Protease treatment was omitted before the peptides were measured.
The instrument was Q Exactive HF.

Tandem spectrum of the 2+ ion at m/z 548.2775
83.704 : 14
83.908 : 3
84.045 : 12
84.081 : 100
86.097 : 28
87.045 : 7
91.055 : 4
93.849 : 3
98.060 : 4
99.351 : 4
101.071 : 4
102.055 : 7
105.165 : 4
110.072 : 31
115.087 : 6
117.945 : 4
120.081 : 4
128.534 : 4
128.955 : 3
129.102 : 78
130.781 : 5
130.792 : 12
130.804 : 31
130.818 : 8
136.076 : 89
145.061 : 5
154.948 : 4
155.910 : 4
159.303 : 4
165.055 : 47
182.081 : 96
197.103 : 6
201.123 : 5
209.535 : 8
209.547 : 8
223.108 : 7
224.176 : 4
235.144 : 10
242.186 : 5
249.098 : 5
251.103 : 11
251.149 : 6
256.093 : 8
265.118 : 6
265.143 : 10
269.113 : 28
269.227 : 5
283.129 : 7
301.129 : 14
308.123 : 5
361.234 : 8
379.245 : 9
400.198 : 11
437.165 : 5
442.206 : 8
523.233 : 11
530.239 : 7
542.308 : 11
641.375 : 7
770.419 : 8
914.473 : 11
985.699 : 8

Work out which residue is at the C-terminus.
It is tyrosine (Y).

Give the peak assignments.
182.081 [y(1) +Y] | 269.113 [y(2) +S] | 242.186 [b(2) +KL] | 379.245 [b(3) +H] | 542.308 [b(4) +Y] | 641.375 [b(5) +V] | 770.419 [b(6) +E] | 914.473 [b(8) +GS] | 251.103 [y(2)-H2O] | 308.123 [y(3)-H2O] | 437.165 [y(4)-H2O] | 224.176 [b(2)-H2O] | 361.234 [b(3)-H2O] | 400.198 [internal-HYV] | 84.045 [E-H2O immonium] | 84.081 [K-NH3 immonium] | 86.097 [L/I immonium] | 102.055 [E immonium] | 110.072 [H immonium] | 136.076 [Y immonium]

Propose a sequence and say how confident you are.
1. KLHYVEGSY | 99%

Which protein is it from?
Tetratricopeptide repeat protein 7A (TTC7A, Q9ULT0), residues 129 to 137.